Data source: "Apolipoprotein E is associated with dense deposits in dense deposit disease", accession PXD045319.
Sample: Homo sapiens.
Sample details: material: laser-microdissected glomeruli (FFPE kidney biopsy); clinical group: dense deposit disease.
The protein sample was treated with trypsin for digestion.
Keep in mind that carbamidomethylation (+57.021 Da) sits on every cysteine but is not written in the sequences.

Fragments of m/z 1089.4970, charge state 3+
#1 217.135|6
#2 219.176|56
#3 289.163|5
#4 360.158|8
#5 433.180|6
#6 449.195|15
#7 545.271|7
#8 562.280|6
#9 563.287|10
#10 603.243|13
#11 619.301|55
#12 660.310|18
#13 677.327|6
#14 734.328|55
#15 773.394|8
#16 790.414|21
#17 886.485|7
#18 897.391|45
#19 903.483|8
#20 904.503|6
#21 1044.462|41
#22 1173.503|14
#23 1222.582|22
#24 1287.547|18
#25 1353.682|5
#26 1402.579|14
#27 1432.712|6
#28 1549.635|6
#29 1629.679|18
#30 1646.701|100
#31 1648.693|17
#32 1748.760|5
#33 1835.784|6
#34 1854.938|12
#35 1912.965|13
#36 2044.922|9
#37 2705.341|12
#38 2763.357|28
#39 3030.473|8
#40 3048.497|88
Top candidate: TAGYGINILGM(+15.99)DPLSTPFDNEFYN(+0.98)GLCNR
Estimated confidence: 0.98
Also possible: none in contention
Mass error: -0.1 ppm
Backbone bonds with an ion: 17 of 28
From protein: Complement component C9 (C9, P02748)
Protein's organism: Homo sapiens
Measured neutral mass: 3265.469 Da
Stretches of unproven order: T1-I6, L9-D12, P13-L14, S15-T16, N28-R29
Marked peaks: 289.163 -> y2, 360.158 -> internal-PFD, 433.180 -> internal-LGM(+15.99)D, 449.195 -> y3, 545.271 -> b6-H2O, 562.280 -> y4, 563.287 -> b6, 603.243 -> internal-PFDNE, 619.301 -> y5, 677.327 -> b7, 734.328 -> y6, 790.414 -> b8, 897.391 -> y7, 1044.462 -> y8, 1173.503 -> y9, 1222.582 -> b12, 1287.547 -> y10, 1402.579 -> y11, 1432.712 -> b14, 1549.635 -> y12, 1629.679 -> y13-NH3, 1646.701 -> y13, 2044.922 -> y17